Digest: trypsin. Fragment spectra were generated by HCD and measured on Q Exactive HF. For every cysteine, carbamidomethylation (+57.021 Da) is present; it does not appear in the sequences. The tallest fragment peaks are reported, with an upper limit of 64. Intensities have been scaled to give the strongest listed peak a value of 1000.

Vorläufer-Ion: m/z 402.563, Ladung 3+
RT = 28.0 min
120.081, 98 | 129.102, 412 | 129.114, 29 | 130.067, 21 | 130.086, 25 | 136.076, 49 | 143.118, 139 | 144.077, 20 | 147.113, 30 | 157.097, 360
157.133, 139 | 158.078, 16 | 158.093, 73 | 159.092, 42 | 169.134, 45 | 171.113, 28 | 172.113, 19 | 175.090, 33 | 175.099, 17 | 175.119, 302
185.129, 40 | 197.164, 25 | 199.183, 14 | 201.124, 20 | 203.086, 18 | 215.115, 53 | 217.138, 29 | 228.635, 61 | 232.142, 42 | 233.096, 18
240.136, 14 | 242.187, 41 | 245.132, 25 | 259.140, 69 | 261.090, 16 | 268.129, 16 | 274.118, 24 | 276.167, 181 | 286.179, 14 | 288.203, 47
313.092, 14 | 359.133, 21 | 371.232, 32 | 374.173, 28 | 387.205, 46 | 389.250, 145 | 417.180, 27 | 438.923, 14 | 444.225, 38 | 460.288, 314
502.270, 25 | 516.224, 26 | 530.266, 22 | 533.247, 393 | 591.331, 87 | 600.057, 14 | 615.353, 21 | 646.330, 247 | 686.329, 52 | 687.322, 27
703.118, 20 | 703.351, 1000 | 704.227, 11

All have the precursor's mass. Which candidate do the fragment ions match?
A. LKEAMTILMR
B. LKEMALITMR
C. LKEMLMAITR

Option C. Ion matches (b and y): 3 for A, 4 for B and 9 for C.

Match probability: 99%
Fragment assignments: imm(R) (129.11) | y1-NH3 (158.09) | y1 (175.12) | b2 (242.19) | y2-NH3 (259.14) | y2 (276.17) | int AIT (286.18) | b3 (371.23) | int EML (374.17) | y3 (389.25) | y4 (460.29) | b4 (502.27) | y5 (591.33) | b5 (615.35)